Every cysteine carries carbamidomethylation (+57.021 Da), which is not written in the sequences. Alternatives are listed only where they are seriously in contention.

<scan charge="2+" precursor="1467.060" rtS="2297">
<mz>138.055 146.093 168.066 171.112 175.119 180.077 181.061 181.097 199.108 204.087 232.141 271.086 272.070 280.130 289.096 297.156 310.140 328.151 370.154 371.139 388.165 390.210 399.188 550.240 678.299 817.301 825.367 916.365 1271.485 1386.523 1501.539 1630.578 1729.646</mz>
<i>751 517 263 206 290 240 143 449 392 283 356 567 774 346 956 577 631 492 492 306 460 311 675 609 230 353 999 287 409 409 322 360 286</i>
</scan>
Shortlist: {"QCVPTEACEEVEDDCGNDFQCGTGR": "99%"}
Modified residues: only the fixed ones | Elemental formula: C113H173N35O49S4 | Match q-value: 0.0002 | Protein match: Complement component C9 (C9, P48770) | Protein positions: 87-111 | Species: Equus caballus | Neutral mass: 2932.105 Da
Interpreted peaks: y1 +R at 175.12, y2 +G at 232.14, y4 +GT at 390.21, y5 +C at 550.24, y6 +Q at 678.30, y7 +F at 825.37, y11 at 1271.49, y12 +D at 1386.52, y13 +D at 1501.54, y14 +E at 1630.58, y15 +V at 1729.65, b2 +QC at 289.10, b3 +V at 388.17, b2-H2O at 271.09, b2-NH3 at 272.07, b3-H2O at 370.15, b3-NH3 at 371.14, internal-PT-CO at 171.11, internal-PT-H2O at 181.10, internal-PT at 199.11, internal-PTE-H2O at 310.14, internal-PTE at 328.15, internal-PTEA at 399.19

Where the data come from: Source species: Equus caballus. Sample conditions: material: synovial fluid; health: healthy; collection: post mortem, abattoir; extract: ProteoMiner low-abundance protein enrichment, on-bead tryptic digest. Digestion enzyme: trypsin. Analysis was carried out on Q Exactive.